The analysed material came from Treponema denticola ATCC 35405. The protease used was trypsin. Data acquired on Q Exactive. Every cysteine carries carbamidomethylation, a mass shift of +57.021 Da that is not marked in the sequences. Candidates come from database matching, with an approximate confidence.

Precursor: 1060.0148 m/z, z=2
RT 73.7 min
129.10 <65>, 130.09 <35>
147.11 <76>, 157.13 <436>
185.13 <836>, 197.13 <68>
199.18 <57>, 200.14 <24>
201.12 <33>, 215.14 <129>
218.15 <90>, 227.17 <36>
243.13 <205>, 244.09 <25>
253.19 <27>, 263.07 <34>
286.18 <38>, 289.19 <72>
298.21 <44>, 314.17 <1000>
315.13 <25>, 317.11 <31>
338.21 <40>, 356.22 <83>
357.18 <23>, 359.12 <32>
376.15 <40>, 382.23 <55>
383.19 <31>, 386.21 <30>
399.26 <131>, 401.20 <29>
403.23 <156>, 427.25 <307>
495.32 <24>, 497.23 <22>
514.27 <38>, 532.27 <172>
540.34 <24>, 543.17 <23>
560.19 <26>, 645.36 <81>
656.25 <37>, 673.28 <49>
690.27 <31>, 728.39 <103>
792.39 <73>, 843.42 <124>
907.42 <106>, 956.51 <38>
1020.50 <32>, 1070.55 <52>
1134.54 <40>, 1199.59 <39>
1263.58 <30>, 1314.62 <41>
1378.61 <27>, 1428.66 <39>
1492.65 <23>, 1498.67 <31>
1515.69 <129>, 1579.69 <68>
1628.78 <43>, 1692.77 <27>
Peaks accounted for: 147.11: y_1+; 218.15: y_2+; 289.19: y_3+; 403.23: y_4+; 532.27: y_5+; 645.36: y_6+; 792.39: y_7+; 907.42: y_8+; 1020.50: y_9+; 1134.54: y_10+; 1263.58: y_11+; 1378.61: y_12+; 1492.65: y_13+; 1579.69: y_14+; 1692.77: y_15+; 185.13: b_2+; 314.17: b_3+; 427.25: b_4+; 540.34: b_5+; 129.10: y_1-H2O+; 130.09: y_1-NH3+; 200.14: y_2-H2O+; 201.12: y_2-NH3+; 386.21: y_4-NH3+; 728.39: y_7-CH4SO+; 843.42: y_8-CH4SO+; 956.51: y_9-CH4SO+; 1070.55: y_10-CH4SO+; 1199.59: y_11-CH4SO+; 1314.62: y_12-CH4SO+; 1428.66: y_13-CH4SO+; 1515.69: y_14-CH4SO+; 1628.78: y_15-CH4SO+; 157.13: a_2+; 286.18: a_3+; 399.26: a_4+; 199.18: internal II-CO; 215.14: internal LE-CO; 227.17: internal II; 243.13: internal LE; 244.09: internal EN; 263.07: internal DM(+15.99); 315.13: internal ENA; 317.11: internal SND; 338.21: internal LEI-H2O; 356.22: internal LEI; 357.18: internal ENI; 359.12: internal NDE; 376.15: internal IDM(+15.99)
Hits: {"ALEIISNDENIDM(+15.99)IENAAK": 0.99}
Mods: oxidation on M13
Formula: C88H147N23O35S
Calculated mass: 2118.0151 Da
Precursor mass error: -0.0 ppm
Explained intensity: 91%
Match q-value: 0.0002
From protein: Histidine ammonia-lyase (hutH, Q73Q56)
Position in protein: 489-507
Species: Treponema denticola